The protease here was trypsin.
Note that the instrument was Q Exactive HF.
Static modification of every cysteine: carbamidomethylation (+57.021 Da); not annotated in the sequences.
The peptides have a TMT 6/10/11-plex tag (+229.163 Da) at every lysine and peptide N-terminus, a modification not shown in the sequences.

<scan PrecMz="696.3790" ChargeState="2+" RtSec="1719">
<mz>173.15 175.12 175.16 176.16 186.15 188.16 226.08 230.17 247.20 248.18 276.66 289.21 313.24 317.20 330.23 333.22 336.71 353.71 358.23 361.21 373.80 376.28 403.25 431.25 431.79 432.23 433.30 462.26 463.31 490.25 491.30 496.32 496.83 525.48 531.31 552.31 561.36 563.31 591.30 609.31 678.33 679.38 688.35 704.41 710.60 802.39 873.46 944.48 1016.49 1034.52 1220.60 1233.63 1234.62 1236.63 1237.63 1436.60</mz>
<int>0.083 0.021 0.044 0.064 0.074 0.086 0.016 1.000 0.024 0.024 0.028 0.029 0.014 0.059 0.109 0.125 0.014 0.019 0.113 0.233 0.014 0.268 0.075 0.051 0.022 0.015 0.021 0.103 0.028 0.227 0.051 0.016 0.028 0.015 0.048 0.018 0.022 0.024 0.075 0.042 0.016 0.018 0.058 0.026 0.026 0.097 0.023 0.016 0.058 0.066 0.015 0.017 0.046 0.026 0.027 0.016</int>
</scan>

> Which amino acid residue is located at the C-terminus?
Lysine [K].

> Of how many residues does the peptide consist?
Number of residues: 8.

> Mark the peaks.
376.28 = y1 | 491.30 = y2 | 704.41 = y4 | 317.20 = b1 | 431.25 = b2 | 688.35 = b4 | 802.39 = b5 | 1016.49 = b7 | 944.48 = y6-NH3 | 289.21 = a1 | 403.25 = a2 | 531.31 = a3 | 230.17 = tag ion

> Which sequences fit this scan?
SNQENVDK
Probability: 99%

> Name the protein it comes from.
Microtubule-associated tumor suppressor 1 homolog (Mtus1, Q5HZI1), residues 602 to 609.

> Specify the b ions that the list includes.
b1, b2, b4, b5 and b7.

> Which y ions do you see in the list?
y1, y2 and y4.